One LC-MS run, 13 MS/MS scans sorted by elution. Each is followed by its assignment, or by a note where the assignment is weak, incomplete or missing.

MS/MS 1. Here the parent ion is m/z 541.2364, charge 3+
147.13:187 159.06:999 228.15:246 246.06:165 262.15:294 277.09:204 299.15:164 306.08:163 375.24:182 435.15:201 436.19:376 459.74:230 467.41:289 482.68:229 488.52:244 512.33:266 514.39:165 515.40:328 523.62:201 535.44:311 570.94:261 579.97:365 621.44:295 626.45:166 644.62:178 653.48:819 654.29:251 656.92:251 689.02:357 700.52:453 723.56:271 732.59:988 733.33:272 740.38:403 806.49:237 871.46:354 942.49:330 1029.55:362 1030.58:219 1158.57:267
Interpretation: SASAM[Oxidation]ESAMNNHIDK
Estimated confidence: 99%
Next best: none
Theoretical neutral mass: 1620.6872 Da
Bond coverage: 13 of 14
Neutral mass: 1620.687 Da
Order taken from the database: S1-A2
Ions assigned:
147.13 187 y(1)
159.06 999 b(2)
228.15 246 b(3)-H2O
246.06 165 b(3)
262.15 294 y(2)
277.09 204 unknown
299.15 164 b(4)-H2O
306.08 163 unknown
375.24 182 y(3)
435.15 201 unknown
436.19 376 y(7)++ or y(11)+++
459.74 230 y(12)+++
467.41 289 unknown
482.68 229 unknown
488.52 244 unknown
512.33 266 y(4)
514.39 165 unknown
515.40 328 y(9)++
523.62 201 unknown
535.44 311 precursor-H2O+++
570.94 261 y(10)-H2O++
579.97 365 y(10)++
621.44 295 unknown
626.45 166 y(5)
644.62 178 unknown
653.48 819 y(11)++
654.29 251 unknown
656.92 251 unknown
689.02 357 y(12)++
700.52 453 unknown
723.56 271 unknown
732.59 988 y(13)++
733.33 272 b(8)-H2O
740.38 403 y(6)
806.49 237 unknown
871.46 354 y(7)
942.49 330 y(8)
1029.55 362 y(9)
1030.58 219 y(9) isotope
1158.57 267 y(10)

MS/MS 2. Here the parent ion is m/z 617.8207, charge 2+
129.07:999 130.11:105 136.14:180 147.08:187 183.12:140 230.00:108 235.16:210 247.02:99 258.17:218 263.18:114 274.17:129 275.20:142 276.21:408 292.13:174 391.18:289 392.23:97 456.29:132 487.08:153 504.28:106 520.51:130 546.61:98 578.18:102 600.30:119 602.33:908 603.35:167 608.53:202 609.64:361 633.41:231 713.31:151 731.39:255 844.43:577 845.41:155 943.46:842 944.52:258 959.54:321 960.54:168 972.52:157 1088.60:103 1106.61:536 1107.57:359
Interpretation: KYVIEPNDEK
Estimated confidence: 99%
Next best: none
Theoretical neutral mass: 1233.6241 Da
Bond coverage: 7 of 9
Neutral mass: 1233.627 Da
Order taken from the database: P6-D8
Ions assigned:
129.07 999 y(1)-H2O
130.11 105 unknown
136.14 180 immonium Y
147.08 187 y(1)
183.12 140 unknown
230.00 108 unknown
235.16 210 unknown
247.02 99 unknown
258.17 218 y(2)-H2O
263.18 114 unknown
274.17 129 b(2)-H2O
275.20 142 b(2)-NH3
276.21 408 y(2)
292.13 174 b(2)
391.18 289 y(3) or b(3)
392.23 97 unknown
456.29 132 unknown
487.08 153 unknown
504.28 106 b(4)
520.51 130 unknown
546.61 98 unknown
578.18 102 unknown
600.30 119 unknown
602.33 908 y(5)
603.35 167 y(5) isotope
608.53 202 unknown
609.64 361 precursor-NH3++
633.41 231 b(5)
713.31 151 y(6)-H2O
731.39 255 y(6)
844.43 577 y(7)
845.41 155 y(7) isotope
943.46 842 y(8)
944.52 258 y(8) isotope
959.54 321 b(8)
960.54 168 b(8) isotope
972.52 157 unknown
1088.60 103 b(9)
1106.61 536 y(9)
1107.57 359 y(9) isotope

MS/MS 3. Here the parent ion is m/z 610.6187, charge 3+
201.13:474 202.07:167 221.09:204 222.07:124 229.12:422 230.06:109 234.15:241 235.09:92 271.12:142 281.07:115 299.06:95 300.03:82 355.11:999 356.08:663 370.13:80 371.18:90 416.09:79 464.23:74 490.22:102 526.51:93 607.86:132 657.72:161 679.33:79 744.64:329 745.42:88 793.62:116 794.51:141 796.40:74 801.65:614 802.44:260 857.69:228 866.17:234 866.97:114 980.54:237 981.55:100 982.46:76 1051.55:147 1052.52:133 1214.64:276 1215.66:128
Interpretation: VENSSVYASVDSKDDSK
Estimated confidence: 99%
Next best: none
Theoretical neutral mass: 1828.8327 Da
Bond coverage: 11 of 16
Neutral mass: 1828.834 Da
Order taken from the database: S9-V10, S12-K13, S16-K17
Ions assigned:
201.13 474 a(2)
202.07 167 unknown
221.09 204 unknown
222.07 124 unknown
229.12 422 b(2)
230.06 109 unknown
234.15 241 y(2)
235.09 92 unknown
271.12 142 unknown
281.07 115 unknown
299.06 95 unknown
300.03 82 unknown
355.11 999 unknown
356.08 663 unknown
370.13 80 unknown
371.18 90 unknown
416.09 79 unknown
464.23 74 y(4)
490.22 102 unknown
526.51 93 y(10)++
607.86 132 y(11)++
657.72 161 y(12)++
679.33 79 y(6)
744.64 329 y(14)++
745.42 88 unknown
793.62 116 unknown
794.51 141 y(7)
796.40 74 unknown
801.65 614 y(15)++
802.44 260 unknown
857.69 228 unknown
866.17 234 y(16)++
866.97 114 unknown
980.54 237 y(9)
981.55 100 y(9) isotope
982.46 76 unknown
1051.55 147 y(10)
1052.52 133 unknown
1214.64 276 y(11)
1215.66 128 y(11) isotope

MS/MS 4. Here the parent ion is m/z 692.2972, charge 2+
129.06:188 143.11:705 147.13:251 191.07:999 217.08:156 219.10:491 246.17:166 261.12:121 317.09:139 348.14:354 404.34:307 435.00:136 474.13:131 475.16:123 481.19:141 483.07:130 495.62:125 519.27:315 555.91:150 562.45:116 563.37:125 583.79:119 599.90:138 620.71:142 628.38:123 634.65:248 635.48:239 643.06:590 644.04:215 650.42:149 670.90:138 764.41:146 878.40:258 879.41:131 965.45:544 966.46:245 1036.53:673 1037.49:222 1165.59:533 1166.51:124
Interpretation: SMEASNNMDSAVK
Estimated confidence: 99%
Next best: none
Theoretical neutral mass: 1382.5806 Da
Bond coverage: 10 of 12
Neutral mass: 1382.580 Da
Order taken from the database: S1-M2, S10-A11
Ions assigned:
129.06 188 y(1)-H2O
143.11 705 unknown
147.13 251 y(1)
191.07 999 a(2)
217.08 156 unknown
219.10 491 b(2)
246.17 166 y(2)
261.12 121 unknown
317.09 139 unknown
348.14 354 b(3)
404.34 307 y(4)
435.00 136 unknown
474.13 131 unknown
475.16 123 unknown
481.19 141 unknown
483.07 130 unknown
495.62 125 unknown
519.27 315 y(5)
555.91 150 unknown
562.45 116 unknown
563.37 125 unknown
583.79 119 unknown
599.90 138 unknown
620.71 142 unknown
628.38 123 unknown
634.65 248 unknown
635.48 239 unknown
643.06 590 unknown
644.04 215 unknown
650.42 149 y(6)
670.90 138 unknown
764.41 146 y(7)
878.40 258 y(8)
879.41 131 y(8) isotope
965.45 544 y(9)
966.46 245 y(9) isotope
1036.53 673 y(10)
1037.49 222 y(10) isotope
1165.59 533 y(11)
1166.51 124 y(11) isotope

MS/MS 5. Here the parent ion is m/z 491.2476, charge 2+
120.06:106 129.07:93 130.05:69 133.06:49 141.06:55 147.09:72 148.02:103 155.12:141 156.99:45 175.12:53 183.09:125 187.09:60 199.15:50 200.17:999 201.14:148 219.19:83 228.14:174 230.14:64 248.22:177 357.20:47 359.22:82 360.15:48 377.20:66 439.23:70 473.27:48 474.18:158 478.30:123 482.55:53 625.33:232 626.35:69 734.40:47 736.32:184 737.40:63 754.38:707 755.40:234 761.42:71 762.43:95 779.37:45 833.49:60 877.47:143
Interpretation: NIEFTQ[Deamidated]TK
Estimated confidence: 99%
Next best: none
Theoretical neutral mass: 980.4815 Da
Bond coverage: 6 of 7
Neutral mass: 980.481 Da
Order taken from the database: N1-I2
Ions assigned:
120.06 106 immonium F
129.07 93 y(1)-H2O
130.05 69 unknown
133.06 49 unknown
141.06 55 unknown
147.09 72 y(1)
148.02 103 unknown
155.12 141 unknown
156.99 45 unknown
175.12 53 unknown
183.09 125 unknown
187.09 60 unknown
199.15 50 unknown
200.17 999 a(2)
201.14 148 unknown
219.19 83 unknown
228.14 174 b(2)
230.14 64 y(2)-H2O
248.22 177 y(2)
357.20 47 b(3)
359.22 82 y(3)-H2O
360.15 48 unknown
377.20 66 y(3)
439.23 70 unknown
473.27 48 unknown
474.18 158 unknown
478.30 123 y(4)
482.55 53 unknown
625.33 232 y(5)
626.35 69 y(5) isotope
734.40 47 b(6)
736.32 184 y(6)-H2O
737.40 63 unknown
754.38 707 y(6)
755.40 234 y(6) isotope
761.42 71 unknown
762.43 95 unknown
779.37 45 unknown
833.49 60 unknown
877.47 143 unknown

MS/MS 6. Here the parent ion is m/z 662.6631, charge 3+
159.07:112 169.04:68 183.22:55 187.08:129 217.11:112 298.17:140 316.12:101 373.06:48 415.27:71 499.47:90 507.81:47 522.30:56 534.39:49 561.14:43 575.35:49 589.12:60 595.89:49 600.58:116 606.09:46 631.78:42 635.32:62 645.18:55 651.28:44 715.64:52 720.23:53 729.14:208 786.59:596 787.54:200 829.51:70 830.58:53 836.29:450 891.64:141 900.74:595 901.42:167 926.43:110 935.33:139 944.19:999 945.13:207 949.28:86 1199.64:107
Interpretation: VSEVDEQGQALN[Deamidated]TDRPVK
Estimated confidence: 70%
Next best: VSEVDEQGQ[Deamidated]ALNTDRPVK (15%)
These differ only in where the modification sits.
Neutral mass: 1984.967 Da
Ions assigned for the leading candidate:
159.07 112 a(2)
169.04 68 b(2)-H2O
183.22 55 unknown
187.08 129 b(2)
217.11 112 unknown
298.17 140 b(3)-H2O
316.12 101 b(3)
373.06 48 unknown
415.27 71 b(4)
499.47 90 y(4)
507.81 47 y(9)++
522.30 56 b(10)++
534.39 49 unknown
561.14 43 unknown
575.35 49 unknown
589.12 60 unknown
595.89 49 unknown
600.58 116 y(11)++
606.09 46 unknown
631.78 42 unknown
635.32 62 unknown
645.18 55 unknown
651.28 44 unknown
715.64 52 y(6)
720.23 53 unknown
729.14 208 y(13)++
786.59 596 y(14)++
787.54 200 unknown
829.51 70 unknown
830.58 53 unknown
836.29 450 y(15)++
891.64 141 y(16)-H2O++
900.74 595 y(16)++
901.42 167 unknown
926.43 110 y(8)-NH3
935.33 139 y(17)-H2O++ or y(17)-NH3++
944.19 999 y(17)++
945.13 207 unknown
949.28 86 unknown
1199.64 107 y(11)

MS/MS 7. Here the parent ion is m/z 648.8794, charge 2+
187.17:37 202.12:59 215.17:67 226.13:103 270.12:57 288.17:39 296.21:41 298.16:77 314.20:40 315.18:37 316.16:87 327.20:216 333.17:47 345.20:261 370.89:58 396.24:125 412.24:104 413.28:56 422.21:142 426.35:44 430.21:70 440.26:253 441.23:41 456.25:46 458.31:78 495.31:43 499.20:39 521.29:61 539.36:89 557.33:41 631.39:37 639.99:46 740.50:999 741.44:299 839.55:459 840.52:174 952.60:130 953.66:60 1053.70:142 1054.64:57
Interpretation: GSVTIVPGIQPTK
Estimated confidence: 90%
Next best: none
Theoretical neutral mass: 1295.7449 Da
Bond coverage: 3 of 12
Neutral mass: 1295.744 Da
Order taken from the database: G1-V3, T4-I5, P7-K13
Ions assigned:
187.17 37 unknown
202.12 59 unknown
215.17 67 unknown
226.13 103 b(3)-H2O
270.12 57 unknown
288.17 39 unknown
296.21 41 unknown
298.16 77 unknown
314.20 40 unknown
315.18 37 unknown
316.16 87 unknown
327.20 216 b(4)-H2O or y(3)-H2O
333.17 47 unknown
345.20 261 b(4) or y(3)
370.89 58 y(7)++
396.24 125 unknown
412.24 104 unknown
413.28 56 unknown
422.21 142 unknown
426.35 44 unknown
430.21 70 unknown
440.26 253 b(5)-H2O
441.23 41 unknown
456.25 46 y(4)-NH3
458.31 78 b(5)
495.31 43 unknown
499.20 39 unknown
521.29 61 unknown
539.36 89 b(6)-H2O
557.33 41 b(6)
631.39 37 unknown
639.99 46 precursor-H2O++
740.50 999 y(7)
741.44 299 y(7) isotope
839.55 459 y(8)
840.52 174 y(8) isotope
952.60 130 y(9) or b(10)
953.66 60 unknown
1053.70 142 y(10)
1054.64 57 y(10) isotope

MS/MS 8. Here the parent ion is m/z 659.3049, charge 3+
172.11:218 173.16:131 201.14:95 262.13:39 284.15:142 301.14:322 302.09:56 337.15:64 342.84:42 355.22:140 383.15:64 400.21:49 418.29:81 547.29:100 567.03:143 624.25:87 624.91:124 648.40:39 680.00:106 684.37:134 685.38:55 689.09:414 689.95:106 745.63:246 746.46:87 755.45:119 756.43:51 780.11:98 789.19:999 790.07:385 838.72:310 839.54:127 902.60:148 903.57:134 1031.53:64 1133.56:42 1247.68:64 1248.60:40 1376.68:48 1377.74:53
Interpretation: GNEVSIEN[Deamidated]TEFAHEGVSR
Estimated confidence: 85%
Next best: none
Theoretical neutral mass: 1974.8919 Da
Bond coverage: 14 of 17
Neutral mass: 1974.893 Da
Order taken from the database: G1-N2, G15-V16, S17-R18
Ions assigned:
172.11 218 b(2)
173.16 131 unknown
201.14 95 unknown
262.13 39 y(2)
284.15 142 b(3)-NH3
301.14 322 b(3)
302.09 56 unknown
337.15 64 unknown
342.84 42 y(6)++
355.22 140 unknown
383.15 64 b(4)-NH3
400.21 49 b(4)
418.29 81 y(4)
547.29 100 y(5)
567.03 143 y(10)++
624.25 87 y(11)++
624.91 124 unknown
648.40 39 unknown
680.00 106 y(12)-H2O++
684.37 134 y(6)
685.38 55 y(6) isotope
689.09 414 y(12)++
689.95 106 unknown
745.63 246 y(13)++
746.46 87 unknown
755.45 119 y(7)
756.43 51 y(7) isotope
780.11 98 b(14)++ or y(14)-H2O++
789.19 999 y(14)++
790.07 385 unknown
838.72 310 y(15)++
839.54 127 unknown
902.60 148 y(8)
903.57 134 unknown
1031.53 64 y(9)
1133.56 42 unknown
1247.68 64 y(11)
1248.60 40 y(11) isotope
1376.68 48 y(12)
1377.74 53 unknown

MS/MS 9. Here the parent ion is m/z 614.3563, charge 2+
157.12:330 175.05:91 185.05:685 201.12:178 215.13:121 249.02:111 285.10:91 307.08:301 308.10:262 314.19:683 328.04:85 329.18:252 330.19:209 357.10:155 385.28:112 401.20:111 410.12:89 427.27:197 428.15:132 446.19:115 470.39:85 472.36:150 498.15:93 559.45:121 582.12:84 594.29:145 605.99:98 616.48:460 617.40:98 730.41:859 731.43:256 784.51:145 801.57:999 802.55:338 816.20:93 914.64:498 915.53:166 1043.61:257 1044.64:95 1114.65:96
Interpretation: LAQ[Deamidated]LANGSALIR
Estimated confidence: 99%
Next best: none
Theoretical neutral mass: 1226.6983 Da
Bond coverage: 10 of 11
Neutral mass: 1226.698 Da
Order taken from the database: none
Ions assigned:
157.12 330 a(2)
175.05 91 y(1)
185.05 685 b(2)
201.12 178 unknown
215.13 121 unknown
249.02 111 unknown
285.10 91 unknown
307.08 301 unknown
308.10 262 unknown
314.19 683 b(3)
328.04 85 unknown
329.18 252 unknown
330.19 209 unknown
357.10 155 unknown
385.28 112 unknown
401.20 111 y(3)
410.12 89 b(4)-NH3
427.27 197 b(4)
428.15 132 unknown
446.19 115 unknown
470.39 85 a(5)
472.36 150 y(4)
498.15 93 b(5)
559.45 121 y(5)
582.12 84 unknown
594.29 145 b(6)-H2O
605.99 98 unknown
616.48 460 y(6)
617.40 98 y(6) isotope
730.41 859 y(7)
731.43 256 y(7) isotope
784.51 145 y(8)-NH3
801.57 999 y(8)
802.55 338 y(8) isotope
816.20 93 unknown
914.64 498 y(9)
915.53 166 y(9) isotope
1043.61 257 y(10)
1044.64 95 y(10) isotope
1114.65 96 y(11)

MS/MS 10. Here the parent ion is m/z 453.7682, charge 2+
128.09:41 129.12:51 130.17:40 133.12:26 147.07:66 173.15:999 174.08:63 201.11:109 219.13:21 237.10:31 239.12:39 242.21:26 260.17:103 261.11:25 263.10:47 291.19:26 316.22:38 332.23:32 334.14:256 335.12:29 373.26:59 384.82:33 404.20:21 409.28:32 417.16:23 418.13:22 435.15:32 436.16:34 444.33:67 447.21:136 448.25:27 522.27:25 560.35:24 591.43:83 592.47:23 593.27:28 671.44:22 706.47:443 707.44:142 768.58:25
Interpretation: SIDFALLK
Estimated confidence: 99%
Next best: none
Theoretical neutral mass: 905.5222 Da
Bond coverage: 6 of 7
Neutral mass: 905.522 Da
Order taken from the database: S1-I2
Ions assigned:
128.09 41 unknown
129.12 51 y(1)-H2O
130.17 40 unknown
133.12 26 unknown
147.07 66 y(1)
173.15 999 a(2)
174.08 63 unknown
201.11 109 b(2)
219.13 21 unknown
237.10 31 unknown
239.12 39 unknown
242.21 26 y(2)-H2O
260.17 103 y(2)
261.11 25 unknown
263.10 47 unknown
291.19 26 unknown
316.22 38 b(3)
332.23 32 unknown
334.14 256 unknown
335.12 29 unknown
373.26 59 y(3)
384.82 33 unknown
404.20 21 unknown
409.28 32 unknown
417.16 23 unknown
418.13 22 unknown
435.15 32 unknown
436.16 34 unknown
444.33 67 y(4)
447.21 136 unknown
448.25 27 unknown
522.27 25 unknown
560.35 24 unknown
591.43 83 y(5)
592.47 23 y(5) isotope
593.27 28 unknown
671.44 22 unknown
706.47 443 y(6)
707.44 142 y(6) isotope
768.58 25 unknown

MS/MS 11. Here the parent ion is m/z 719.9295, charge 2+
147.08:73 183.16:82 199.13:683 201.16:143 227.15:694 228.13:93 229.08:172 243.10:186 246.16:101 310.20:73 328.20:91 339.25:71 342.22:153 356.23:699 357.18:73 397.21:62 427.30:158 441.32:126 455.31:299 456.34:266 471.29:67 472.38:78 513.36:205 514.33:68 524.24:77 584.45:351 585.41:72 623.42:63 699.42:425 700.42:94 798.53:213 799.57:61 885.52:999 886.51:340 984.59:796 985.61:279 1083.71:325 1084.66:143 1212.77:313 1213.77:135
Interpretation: LLEVVSVDAGPIVK
Estimated confidence: 99%
Next best: none
Theoretical neutral mass: 1437.8443 Da
Bond coverage: 11 of 13
Neutral mass: 1437.844 Da
Order taken from the database: P11-I12
Ions assigned:
147.08 73 y(1)
183.16 82 unknown
199.13 683 a(2)
201.16 143 unknown
227.15 694 b(2)
228.13 93 unknown
229.08 172 y(2)-NH3
243.10 186 unknown
246.16 101 y(2)
310.20 73 unknown
328.20 91 a(3)
339.25 71 b(3)-NH3
342.22 153 y(3)-NH3
356.23 699 b(3)
357.18 73 b(3) isotope
397.21 62 unknown
427.30 158 a(4)
441.32 126 unknown
455.31 299 b(4)
456.34 266 y(4)
471.29 67 unknown
472.38 78 unknown
513.36 205 y(5)
514.33 68 y(5) isotope
524.24 77 unknown
584.45 351 y(6)
585.41 72 y(6) isotope
623.42 63 b(6)-H2O
699.42 425 y(7)
700.42 94 y(7) isotope
798.53 213 y(8)
799.57 61 y(8) isotope
885.52 999 y(9)
886.51 340 y(9) isotope
984.59 796 y(10)
985.61 279 y(10) isotope
1083.71 325 y(11)
1084.66 143 y(11) isotope
1212.77 313 y(12)
1213.77 135 y(12) isotope

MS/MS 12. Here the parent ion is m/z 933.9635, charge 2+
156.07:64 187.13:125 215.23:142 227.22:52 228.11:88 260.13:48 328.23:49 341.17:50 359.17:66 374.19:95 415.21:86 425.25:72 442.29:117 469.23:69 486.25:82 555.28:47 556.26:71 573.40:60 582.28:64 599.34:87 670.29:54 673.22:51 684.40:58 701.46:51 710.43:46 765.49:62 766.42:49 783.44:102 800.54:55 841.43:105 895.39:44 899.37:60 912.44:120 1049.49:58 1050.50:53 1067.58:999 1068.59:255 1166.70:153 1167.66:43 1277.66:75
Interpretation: TLLNMQVPAGNELAGMAH
Estimated confidence: 99%
Next best: none
Theoretical neutral mass: 1865.9128 Da
Bond coverage: 12 of 17
Neutral mass: 1865.912 Da
Order taken from the database: T1-L2, P8-A9, G10-E12, G15-M16
Ions assigned:
156.07 64 y(1)
187.13 125 a(2)
215.23 142 b(2)
227.22 52 y(2)
228.11 88 unknown
260.13 48 unknown
328.23 49 b(3)
341.17 50 y(3)-NH3
359.17 66 unknown
374.19 95 unknown
415.21 86 y(4)
425.25 72 b(4)-NH3
442.29 117 b(4)
469.23 69 y(5)-NH3
486.25 82 y(5)
555.28 47 b(5)-H2O
556.26 71 b(5)-NH3
573.40 60 b(5)
582.28 64 y(6)-NH3
599.34 87 y(6)
670.29 54 unknown
673.22 51 unknown
684.40 58 b(6)-NH3
701.46 51 b(6)
710.43 46 y(7)-H2O
765.49 62 unknown
766.42 49 unknown
783.44 102 b(7)-NH3
800.54 55 b(7)
841.43 105 unknown
895.39 44 unknown
899.37 60 y(9)
912.44 120 unknown
1049.49 58 y(11)-H2O
1050.50 53 unknown
1067.58 999 y(11)
1068.59 255 y(11) isotope
1166.70 153 y(12)
1167.66 43 y(12) isotope
1277.66 75 y(13)-NH3

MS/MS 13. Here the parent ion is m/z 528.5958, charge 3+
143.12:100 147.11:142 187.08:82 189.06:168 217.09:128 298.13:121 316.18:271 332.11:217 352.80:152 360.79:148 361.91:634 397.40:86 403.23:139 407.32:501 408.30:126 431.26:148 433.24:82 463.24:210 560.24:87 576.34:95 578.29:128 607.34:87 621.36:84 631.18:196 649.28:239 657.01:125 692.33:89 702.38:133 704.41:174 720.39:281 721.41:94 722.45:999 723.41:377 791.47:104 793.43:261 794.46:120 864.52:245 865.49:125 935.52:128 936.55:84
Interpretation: SEDVFAAAAPW[Dioxidation]FLK
Estimated confidence: 85%
Next best: none
Theoretical neutral mass: 1582.7668 Da
Bond coverage: 10 of 13
Neutral mass: 1582.766 Da
Order taken from the database: S1-E2, P10-W11, F12-L13
Ions assigned:
143.12 100 unknown
147.11 142 y(1)
187.08 82 unknown
189.06 168 a(2)
217.09 128 b(2)
298.13 121 unknown
316.18 271 unknown
332.11 217 b(3)
352.80 152 unknown
360.79 148 b(7)++
361.91 634 y(5)++
397.40 86 y(6)++
403.23 139 a(4)
407.32 501 y(3)
408.30 126 y(3) isotope
431.26 148 b(4)
433.24 82 unknown
463.24 210 unknown
560.24 87 b(5)-H2O
576.34 95 unknown
578.29 128 b(5)
607.34 87 y(4)-H2O
621.36 84 a(6)
631.18 196 unknown
649.28 239 b(6)
657.01 125 unknown
692.33 89 unknown
702.38 133 b(7)-H2O
704.41 174 y(5)-H2O
720.39 281 b(7)
721.41 94 b(7) isotope
722.45 999 y(5)
723.41 377 y(5) isotope
791.47 104 b(8)
793.43 261 y(6)
794.46 120 y(6) isotope
864.52 245 y(7)
865.49 125 y(7) isotope
935.52 128 y(8)
936.55 84 y(8) isotope

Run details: A four-species synthetic wetland community (cellulolytic fermenter, sulfate reducer, hydrogenotrophic and acetoclastic methanogens) was grown on cellulose for 7 days, with or without daily sulfate addition, to study cross-feeding and the response to sulfate intrusion. The sample: organism: Ruminiclostridium cellulolyticum + Desulfovibrio vulgaris + Methanospirillum hungatei + Methanosaeta concilii; strain: H10 + Hildenborough + JF-1 + GP6; material: cells (quad-culture cell pellet); medium: modified VM medium with 10 g/L cellulose. Digestion: trypsin. Measured on LTQ Orbitrap Elite (HCD). Low-resolution MS/MS; allow 0.5 m/z on fragment masses.